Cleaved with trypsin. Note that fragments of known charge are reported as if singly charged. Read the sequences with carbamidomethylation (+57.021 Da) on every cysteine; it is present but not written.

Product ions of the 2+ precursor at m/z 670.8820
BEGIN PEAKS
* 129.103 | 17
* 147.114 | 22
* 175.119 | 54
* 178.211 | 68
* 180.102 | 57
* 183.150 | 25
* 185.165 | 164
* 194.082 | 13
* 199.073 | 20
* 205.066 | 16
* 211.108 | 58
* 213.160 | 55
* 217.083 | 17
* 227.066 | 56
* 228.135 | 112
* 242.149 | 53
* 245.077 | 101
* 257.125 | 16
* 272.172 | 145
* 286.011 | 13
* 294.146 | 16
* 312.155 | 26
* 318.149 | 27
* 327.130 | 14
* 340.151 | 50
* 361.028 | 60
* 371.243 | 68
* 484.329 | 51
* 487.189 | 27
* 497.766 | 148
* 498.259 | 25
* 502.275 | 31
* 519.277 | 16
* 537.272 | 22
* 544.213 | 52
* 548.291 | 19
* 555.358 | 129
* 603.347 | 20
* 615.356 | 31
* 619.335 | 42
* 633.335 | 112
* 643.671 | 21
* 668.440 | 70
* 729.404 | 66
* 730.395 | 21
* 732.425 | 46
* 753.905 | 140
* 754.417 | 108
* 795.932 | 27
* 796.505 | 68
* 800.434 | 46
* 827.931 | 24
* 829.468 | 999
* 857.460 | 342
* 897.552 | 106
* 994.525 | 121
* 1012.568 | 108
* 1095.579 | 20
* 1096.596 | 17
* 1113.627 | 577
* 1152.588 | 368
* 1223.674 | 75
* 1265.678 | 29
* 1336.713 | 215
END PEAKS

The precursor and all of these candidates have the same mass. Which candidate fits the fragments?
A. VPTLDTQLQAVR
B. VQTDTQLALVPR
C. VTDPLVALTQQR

Pick B, VQTDTQLALVPR. Matched ions (b and y): 1 for A, 11 for B and 1 for C.

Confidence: 99%
Peaks accounted for: 175.119 (y1) | 211.108 (b2-NH3) | 228.135 (b2) | 272.172 (y2) | 312.155 (b3-NH3) | 371.243 (y3) | 484.329 (y4) | 555.358 (y5) | 668.440 (y6) | 796.505 (y7) | 897.552 (y8) | 1012.568 (y9) | 1096.596 (y10-NH3) | 1113.627 (y10) | 1223.674 (y11-H2O)